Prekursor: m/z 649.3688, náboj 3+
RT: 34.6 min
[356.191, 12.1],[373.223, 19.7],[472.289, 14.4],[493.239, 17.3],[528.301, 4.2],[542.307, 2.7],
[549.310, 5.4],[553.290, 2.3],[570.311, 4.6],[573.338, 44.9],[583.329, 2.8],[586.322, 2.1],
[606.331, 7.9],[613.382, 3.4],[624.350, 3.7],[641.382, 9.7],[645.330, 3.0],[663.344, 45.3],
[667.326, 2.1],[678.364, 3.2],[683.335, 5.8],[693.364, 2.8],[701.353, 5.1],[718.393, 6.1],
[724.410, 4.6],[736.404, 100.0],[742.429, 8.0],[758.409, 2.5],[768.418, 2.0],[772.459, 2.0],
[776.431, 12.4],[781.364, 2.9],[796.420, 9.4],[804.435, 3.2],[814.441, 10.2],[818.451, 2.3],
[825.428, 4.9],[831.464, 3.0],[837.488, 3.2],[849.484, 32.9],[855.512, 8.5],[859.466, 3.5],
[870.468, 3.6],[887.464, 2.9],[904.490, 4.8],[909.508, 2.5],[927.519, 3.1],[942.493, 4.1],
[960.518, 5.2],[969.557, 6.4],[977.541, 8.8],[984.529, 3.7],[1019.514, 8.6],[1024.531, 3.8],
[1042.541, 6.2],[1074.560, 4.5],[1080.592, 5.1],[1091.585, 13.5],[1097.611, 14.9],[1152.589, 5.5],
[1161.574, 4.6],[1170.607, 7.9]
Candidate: VKNWITINQLYTVPTR (prob. 99%)
Modifications: none
Chemical formula: C90H144N24O24
Calculated mass: 1945.0785 Da
Precursor mass error: +3.1 ppm
Backbone bonds with an ion: 10 of 15
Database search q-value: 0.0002
Fragment assignments: 356.191 y3-NH3 | 373.223 y3 | 472.289 y4 | 528.301 b4 | 542.307 int KNWI | 549.310 b9(2+) | 573.338 y5 | 613.382 a5 | 624.350 b5-NH3 | 641.382 b5 | 718.393 y6-H2O | 724.410 b6-H2O | 736.404 y6 | 742.429 b6 | 831.464 y7-H2O | 837.488 b7-H2O | 849.484 y7 | 855.512 b7 | 960.518 y8-NH3 | 969.557 b8 | 977.541 y8 | 1074.560 y9-NH3 | 1080.592 b9-NH3 | 1091.585 y9 | 1097.611 b9

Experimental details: The sample was prepared from Arabidopsis thaliana. Proteolytic enzyme: trypsin. Instrument = Q Exactive.